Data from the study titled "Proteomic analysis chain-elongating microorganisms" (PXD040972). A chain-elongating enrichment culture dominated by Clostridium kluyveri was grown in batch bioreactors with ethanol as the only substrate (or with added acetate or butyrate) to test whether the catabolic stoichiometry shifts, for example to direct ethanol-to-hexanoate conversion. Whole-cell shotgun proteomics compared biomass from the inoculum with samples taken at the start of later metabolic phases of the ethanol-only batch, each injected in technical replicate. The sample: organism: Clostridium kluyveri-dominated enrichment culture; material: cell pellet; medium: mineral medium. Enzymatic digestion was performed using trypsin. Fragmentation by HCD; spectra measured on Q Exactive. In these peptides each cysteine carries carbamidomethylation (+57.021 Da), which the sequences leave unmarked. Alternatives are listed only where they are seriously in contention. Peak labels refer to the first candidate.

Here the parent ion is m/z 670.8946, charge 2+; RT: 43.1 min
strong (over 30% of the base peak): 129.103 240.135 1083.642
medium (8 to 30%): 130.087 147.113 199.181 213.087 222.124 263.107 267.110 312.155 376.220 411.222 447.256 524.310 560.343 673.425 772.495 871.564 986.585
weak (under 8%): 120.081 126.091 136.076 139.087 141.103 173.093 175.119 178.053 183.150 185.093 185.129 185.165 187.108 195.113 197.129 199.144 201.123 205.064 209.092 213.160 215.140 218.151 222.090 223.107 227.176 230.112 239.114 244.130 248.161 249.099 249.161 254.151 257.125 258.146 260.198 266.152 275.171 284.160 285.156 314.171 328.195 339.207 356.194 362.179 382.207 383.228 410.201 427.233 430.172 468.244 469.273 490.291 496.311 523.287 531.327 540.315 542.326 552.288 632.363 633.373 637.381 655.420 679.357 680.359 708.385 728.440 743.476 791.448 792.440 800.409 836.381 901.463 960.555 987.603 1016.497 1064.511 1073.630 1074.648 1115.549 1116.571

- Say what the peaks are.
  y1-18 = 129.103, y1-17 = 130.087, y1 = 147.113, y2-17 = 201.123, y2 = 218.151, b2-18 = 240.135, b2 = 258.146, y3 = 275.171, internal-PDV = 312.155, internal-DVV = 314.171, y4 = 376.220, internal-PDVV = 411.222, y5 = 447.256, internal-PDVVI = 524.310, y11^2 = 542.326, y6 = 560.343, y7-18 = 655.420, y7 = 673.425, y8 = 772.495, y9 = 871.564, y10 = 986.585, y11 = 1083.642

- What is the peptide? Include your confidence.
  EKPDVVIIATGAK, probability 0.99

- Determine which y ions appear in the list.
  y1, y2, y3, y4, y5, y6, y7, y8, y9, y10 and y11.

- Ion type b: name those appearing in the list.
  b2.